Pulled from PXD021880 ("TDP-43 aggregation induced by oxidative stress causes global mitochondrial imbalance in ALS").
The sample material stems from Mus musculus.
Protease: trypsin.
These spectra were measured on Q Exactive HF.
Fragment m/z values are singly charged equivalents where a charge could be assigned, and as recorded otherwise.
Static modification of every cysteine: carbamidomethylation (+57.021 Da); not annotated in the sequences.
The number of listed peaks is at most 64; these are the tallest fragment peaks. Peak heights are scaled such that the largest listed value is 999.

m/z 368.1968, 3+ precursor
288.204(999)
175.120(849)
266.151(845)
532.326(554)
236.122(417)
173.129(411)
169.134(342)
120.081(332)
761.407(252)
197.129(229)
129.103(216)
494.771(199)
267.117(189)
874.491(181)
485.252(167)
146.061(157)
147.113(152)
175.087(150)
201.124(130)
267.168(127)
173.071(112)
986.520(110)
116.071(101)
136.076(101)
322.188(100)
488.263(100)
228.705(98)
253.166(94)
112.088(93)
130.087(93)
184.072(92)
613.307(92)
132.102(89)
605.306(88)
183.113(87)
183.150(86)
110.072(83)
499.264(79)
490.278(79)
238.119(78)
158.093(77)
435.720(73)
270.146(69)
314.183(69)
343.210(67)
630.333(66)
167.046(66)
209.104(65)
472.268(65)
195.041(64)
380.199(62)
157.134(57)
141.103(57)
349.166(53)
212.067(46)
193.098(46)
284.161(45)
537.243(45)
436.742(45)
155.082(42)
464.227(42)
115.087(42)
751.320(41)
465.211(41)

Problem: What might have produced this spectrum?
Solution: NNLRDW(ox)LR
Assignment confidence: good, 90%

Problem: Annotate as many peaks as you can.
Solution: 112.088 -> immonium R-NH3, 158.093 -> y1-NH3, 175.120 -> y1, 212.067 -> b2-NH3, 288.204 -> y2, 314.183 -> a3, 472.268 -> y3-H2O, 490.278 -> y3, 494.771 -> y7^2, 499.264 -> NLRD internal, 605.306 -> y4, 613.307 -> b5, 761.407 -> y5, 874.491 -> y6